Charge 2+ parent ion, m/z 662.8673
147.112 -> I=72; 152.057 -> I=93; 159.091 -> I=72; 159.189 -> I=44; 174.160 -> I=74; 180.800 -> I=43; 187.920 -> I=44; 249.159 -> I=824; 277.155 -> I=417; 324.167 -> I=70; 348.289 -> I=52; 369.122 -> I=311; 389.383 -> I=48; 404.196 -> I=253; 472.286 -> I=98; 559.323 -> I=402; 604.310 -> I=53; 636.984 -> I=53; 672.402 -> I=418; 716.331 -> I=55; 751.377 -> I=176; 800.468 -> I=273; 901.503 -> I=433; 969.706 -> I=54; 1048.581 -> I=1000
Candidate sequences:
1. YIFTQLSPVTR (confidence 99%)
PTMs: none
Molecular formula: C62H97N15O17
Matched intensity: 71%
Backbone bonds with an ion: 6 of 10
From protein: DNA topoisomerase 2 top-2 (top-2, Q23670)
Position in protein: 840-850
Residues the ladder does not order: Y1-I2, P8-R11
Fragment annotation: y4 at 472.286 | y5 +S at 559.323 | y6 +L at 672.402 | y7 +Q at 800.468 | y8 +T at 901.503 | y9 +F at 1048.581 | b2 +YI at 277.155 | a2 at 249.159

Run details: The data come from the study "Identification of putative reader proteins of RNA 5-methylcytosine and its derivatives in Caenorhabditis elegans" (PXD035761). The sample material stems from Caenorhabditis elegans. Sample details: material: whole worm lysate, RNA bait pulldown; time: gravid adult; medium: NGM plates with E. coli HB101. Enzymatic digestion was performed using trypsin. MS used: Q Exactive. Multiply charged fragments may be listed at their singly charged m/z, since the data were charge-deconvoluted.